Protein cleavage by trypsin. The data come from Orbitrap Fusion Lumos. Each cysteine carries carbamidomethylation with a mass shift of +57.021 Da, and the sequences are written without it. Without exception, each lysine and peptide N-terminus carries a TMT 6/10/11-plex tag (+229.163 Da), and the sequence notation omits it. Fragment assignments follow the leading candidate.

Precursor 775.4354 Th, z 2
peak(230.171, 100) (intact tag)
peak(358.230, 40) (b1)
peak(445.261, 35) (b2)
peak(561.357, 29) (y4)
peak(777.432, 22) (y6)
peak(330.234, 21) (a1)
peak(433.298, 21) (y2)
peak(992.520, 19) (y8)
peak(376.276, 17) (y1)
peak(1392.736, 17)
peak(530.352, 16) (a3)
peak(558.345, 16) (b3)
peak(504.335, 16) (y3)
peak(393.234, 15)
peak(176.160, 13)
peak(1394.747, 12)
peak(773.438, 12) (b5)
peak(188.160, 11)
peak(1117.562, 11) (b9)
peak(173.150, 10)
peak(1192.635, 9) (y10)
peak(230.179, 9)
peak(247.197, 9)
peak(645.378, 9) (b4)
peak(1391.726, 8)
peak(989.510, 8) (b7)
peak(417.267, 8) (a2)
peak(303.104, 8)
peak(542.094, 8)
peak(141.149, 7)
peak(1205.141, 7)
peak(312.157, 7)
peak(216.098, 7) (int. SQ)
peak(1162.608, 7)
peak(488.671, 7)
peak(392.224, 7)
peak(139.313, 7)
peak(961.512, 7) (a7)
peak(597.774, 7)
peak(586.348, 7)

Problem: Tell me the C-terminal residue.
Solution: Lysine, written K.

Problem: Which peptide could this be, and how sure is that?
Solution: QSLSQSEGAGK, probability 99%

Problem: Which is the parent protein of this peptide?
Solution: Oxysterol-binding protein (Osbpl6, Q5DTM2), residues 485 to 495.

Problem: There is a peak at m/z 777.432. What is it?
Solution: The peak at m/z 777.432 is the ion y6, which here means the last 6 residues (SEGAGK), charge 1+.

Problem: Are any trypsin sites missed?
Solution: No site was missed.